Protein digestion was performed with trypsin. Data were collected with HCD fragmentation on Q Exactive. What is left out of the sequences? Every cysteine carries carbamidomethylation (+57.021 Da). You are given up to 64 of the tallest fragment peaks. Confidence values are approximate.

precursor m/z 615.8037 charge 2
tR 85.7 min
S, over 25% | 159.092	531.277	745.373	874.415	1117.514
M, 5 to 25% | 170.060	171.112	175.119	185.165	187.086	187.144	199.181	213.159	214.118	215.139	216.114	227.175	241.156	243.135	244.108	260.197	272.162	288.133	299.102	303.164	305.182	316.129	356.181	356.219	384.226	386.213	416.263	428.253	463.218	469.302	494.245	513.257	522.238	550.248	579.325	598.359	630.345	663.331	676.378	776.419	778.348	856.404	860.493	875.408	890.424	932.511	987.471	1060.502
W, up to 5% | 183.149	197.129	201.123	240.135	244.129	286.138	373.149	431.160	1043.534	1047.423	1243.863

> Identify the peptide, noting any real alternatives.
1. IGWEDVPEGTK 99%

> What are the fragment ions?
| m/z | ion |
|---|---|
| 159.092 | imm. W |
| 171.112 | b2 |
| 197.129 | internal-VP |
| 216.114 | internal-GW-28 |
| 244.108 | internal-GW |
| 288.133 | internal-WE-28 |
| 305.182 | y3 |
| 316.129 | internal-WE |
| 373.149 | internal-GWE |
| 522.238 | y9-17^2 |
| 531.277 | y5 |
| 630.345 | y6 |
| 745.373 | y7 |
| 856.404 | y8-18 |
| 874.415 | y8 |
| 1060.502 | y9 |
| 1117.514 | y10 |

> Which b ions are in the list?
b2.

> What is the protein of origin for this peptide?
UPF0098 protein aq_1250 (aq_1250, O67293), residues 47 to 57.